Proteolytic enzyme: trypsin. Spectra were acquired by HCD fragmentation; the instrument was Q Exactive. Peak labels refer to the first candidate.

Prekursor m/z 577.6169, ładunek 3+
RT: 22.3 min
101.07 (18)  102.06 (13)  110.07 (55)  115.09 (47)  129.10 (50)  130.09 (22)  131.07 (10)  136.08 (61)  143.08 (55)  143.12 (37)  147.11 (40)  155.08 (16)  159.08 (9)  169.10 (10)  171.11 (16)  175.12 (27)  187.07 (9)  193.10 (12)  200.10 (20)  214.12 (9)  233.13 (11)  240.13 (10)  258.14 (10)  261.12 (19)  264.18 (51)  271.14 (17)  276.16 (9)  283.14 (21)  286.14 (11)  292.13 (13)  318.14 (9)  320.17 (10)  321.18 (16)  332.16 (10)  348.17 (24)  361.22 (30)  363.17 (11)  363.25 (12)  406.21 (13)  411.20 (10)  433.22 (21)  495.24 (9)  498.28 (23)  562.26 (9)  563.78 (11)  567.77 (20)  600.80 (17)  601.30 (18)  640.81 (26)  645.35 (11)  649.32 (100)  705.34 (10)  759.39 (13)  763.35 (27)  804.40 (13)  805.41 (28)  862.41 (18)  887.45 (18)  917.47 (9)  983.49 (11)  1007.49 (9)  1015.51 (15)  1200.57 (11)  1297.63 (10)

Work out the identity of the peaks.
y11++ 649.32 | imm Y 136.08 | b2 143.08 | imm H 110.07 | a2 115.09 | y3 361.22 | y1 175.12 | y11-NH3++ 640.81 | y4 498.28 | internal-PGQ 283.14 | internal-AAG 200.10 | internal-YP 261.12 | imm Q 101.07 | y7 887.45 | y10++ 13C 601.30 | y10++ 600.80 | b4 271.14 | internal-PG 155.08 | y8 1015.51 | y6 759.39 | internal-AGY 292.13 | internal-YP-CO 233.13 | internal-AAGY 363.17 | internal-PGQQ 411.20 | y11 1297.63 | b3 214.12 | internal-GYP 318.14

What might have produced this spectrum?
AAAGYPGQQQNFHSVR (confident, 99%)

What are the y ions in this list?
y1, y3, y4, y6, y7, y8, y10 and y11.

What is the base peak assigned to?
The identity of the m/z 649.32 peak is y11++: the last 11 residues (PGQQQNFHSVR), charge 2+.

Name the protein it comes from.
Forkhead box protein C1 (FOXC1, Q12948), residues 493 to 508.

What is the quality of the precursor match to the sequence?
The theoretical m/z is 577.6168, which gives an error of +0.2 ppm.